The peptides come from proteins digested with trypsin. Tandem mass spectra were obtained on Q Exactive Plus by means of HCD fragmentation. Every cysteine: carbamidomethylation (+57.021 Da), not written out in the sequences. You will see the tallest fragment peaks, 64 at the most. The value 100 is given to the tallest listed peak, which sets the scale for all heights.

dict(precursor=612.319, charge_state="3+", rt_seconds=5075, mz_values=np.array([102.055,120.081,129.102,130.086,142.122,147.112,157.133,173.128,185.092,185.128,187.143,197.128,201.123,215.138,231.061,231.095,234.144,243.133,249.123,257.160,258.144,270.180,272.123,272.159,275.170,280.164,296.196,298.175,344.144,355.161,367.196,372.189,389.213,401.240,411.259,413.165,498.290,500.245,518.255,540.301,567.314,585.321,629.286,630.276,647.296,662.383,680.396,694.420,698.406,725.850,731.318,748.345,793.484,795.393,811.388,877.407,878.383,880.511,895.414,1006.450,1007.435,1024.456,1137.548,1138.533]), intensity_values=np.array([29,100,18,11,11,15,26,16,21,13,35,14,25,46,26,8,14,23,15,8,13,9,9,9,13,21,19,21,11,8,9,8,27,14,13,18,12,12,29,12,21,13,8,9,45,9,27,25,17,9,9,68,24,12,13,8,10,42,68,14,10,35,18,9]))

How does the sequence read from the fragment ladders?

Precursor (3+) at m/z 612.319: neutral mass 1833.935 Da.

y ladder as read from the C-terminus, with water plus a proton (19.018) as the base:
y1 147.112: +128.094 = K
y2 275.170: +128.058 = Q
y3 389.213: +114.043 = N
y4 518.255: +129.042 = E
y5 647.296: +129.041 = E
y6 748.345: +101.049 = T
y7 895.414: +147.069 = F
y8 1024.456: +129.042 = E
y9 1137.548: +113.092 = L/I
Step from the last y ion to MH+: 697.39 = unidentified residues

Start at 1.007 (a proton) and follow the b series from the N-terminus:
b2 215.138: +214.131 = a mass that would fit L/I + T
b4 401.240: +186.102 = a mass that would fit S + V
b5 498.290: +97.050 = P
b6 585.321: +87.031 = S
b7 698.406: +113.085 = L/I

Together the steps give {214.131}{186.102}PSLLEFTEENQK, with each open stretch written as its mass. Each L may be isoleucine.

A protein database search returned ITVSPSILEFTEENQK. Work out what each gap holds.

- IT: calculated 214.132, observed 214.131
- VS: calculated 186.100, observed 186.102
Whole peptide: calculated 1833.936 Da, measured 1833.935.

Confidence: near certain
Interpreted peaks: Imm-F 120.08, y6 748.35, y7 895.41, b2 215.14, y5 647.30, a2 187.14, y8 1024.46, Imm-E 102.06, y4 518.26, b7-H2O 680.40, y3 389.21, internal TV 201.12, b8-H2O 793.48, internal LE 243.13, internal PSI-H2O 280.16, internal PSI 298.18, b6-H2O 567.31, internal SP 185.09, b3-H2O 296.20, y9 1137.55, y1-H2O 129.10, b7 698.41, internal TV-CO 173.13, y1 147.11, internal FT 249.12, y8-H2O 1006.45, b4 401.24, b2-H2O 197.13, y2-NH3 258.14, b6 585.32, internal PSIL 411.26, y2 275.17, b5 498.29, internal PSILE 540.30, y4-H2O 500.25, y1-NH3 130.09, y8-NH3 1007.44, y7-NH3 878.38, y5-NH3 630.28, internal SPS 272.12, y6-NH3 731.32, y5-H2O 629.29, y3-NH3 372.19, internal TE 231.10, y7-H2O 877.41, y2-H2O 257.16